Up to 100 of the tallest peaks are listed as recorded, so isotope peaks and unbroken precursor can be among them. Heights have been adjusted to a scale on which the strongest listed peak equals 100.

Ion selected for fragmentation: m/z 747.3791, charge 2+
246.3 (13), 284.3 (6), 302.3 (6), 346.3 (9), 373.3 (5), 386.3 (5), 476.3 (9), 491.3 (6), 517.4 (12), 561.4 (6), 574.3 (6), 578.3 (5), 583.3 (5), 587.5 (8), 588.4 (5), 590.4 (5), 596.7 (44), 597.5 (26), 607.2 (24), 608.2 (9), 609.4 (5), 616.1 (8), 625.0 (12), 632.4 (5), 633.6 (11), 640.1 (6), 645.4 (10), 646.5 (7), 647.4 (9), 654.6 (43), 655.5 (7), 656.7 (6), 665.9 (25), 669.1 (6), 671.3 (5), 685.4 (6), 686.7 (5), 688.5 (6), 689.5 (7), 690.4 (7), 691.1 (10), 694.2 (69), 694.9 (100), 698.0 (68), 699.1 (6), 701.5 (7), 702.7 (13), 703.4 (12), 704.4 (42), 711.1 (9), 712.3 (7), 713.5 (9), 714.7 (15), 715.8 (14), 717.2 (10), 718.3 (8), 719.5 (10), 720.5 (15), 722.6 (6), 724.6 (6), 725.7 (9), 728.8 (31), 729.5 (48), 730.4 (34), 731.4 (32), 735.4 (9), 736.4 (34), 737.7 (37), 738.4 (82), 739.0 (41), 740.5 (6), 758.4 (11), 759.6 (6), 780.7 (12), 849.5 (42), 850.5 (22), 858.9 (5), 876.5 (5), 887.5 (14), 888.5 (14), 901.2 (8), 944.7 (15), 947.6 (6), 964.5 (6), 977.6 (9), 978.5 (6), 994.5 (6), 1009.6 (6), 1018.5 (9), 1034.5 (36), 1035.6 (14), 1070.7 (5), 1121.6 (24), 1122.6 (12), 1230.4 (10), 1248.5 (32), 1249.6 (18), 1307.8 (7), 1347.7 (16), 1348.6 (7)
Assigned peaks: precursor-H2O++ 738.4, y13++ 698.0, y11++ 596.7, y12++ 654.6, y7 849.5, y9 1034.5, y6 736.4, b12 1248.5, y5 607.2, y10 1121.6, y7 iso1 850.5, b12 iso1 1249.6, b13 1347.7, b9 887.5, y9 iso1 1035.6, y2 246.3, y10 iso1 1122.6, b8 758.4, b7 or y12-H2O++ 645.4, b10 1018.5, y4 476.3, y8 977.6, y5 iso1 608.2, b13 iso1 1348.6, b8 iso1 759.6, y10++ 561.4, y8 iso1 978.5, b8-H2O 740.5, y5-NH3 590.4
Shortlist:
- VSDASGKIEMTEVK (very strong, 99%)
Mods: none
Formula: C62H108N16O24S
Monoisotopic mass: 1492.7443 Da
Precursor error: -0.4 ppm
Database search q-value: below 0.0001
Order taken from the database: T11-E12

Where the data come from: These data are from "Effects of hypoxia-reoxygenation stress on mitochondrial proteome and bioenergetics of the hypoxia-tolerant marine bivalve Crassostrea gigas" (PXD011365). The sample originates from Magallana gigas. Proteins were proteolysed with trypsin. Fragments were measured at unit resolution, so match them within 0.5 m/z.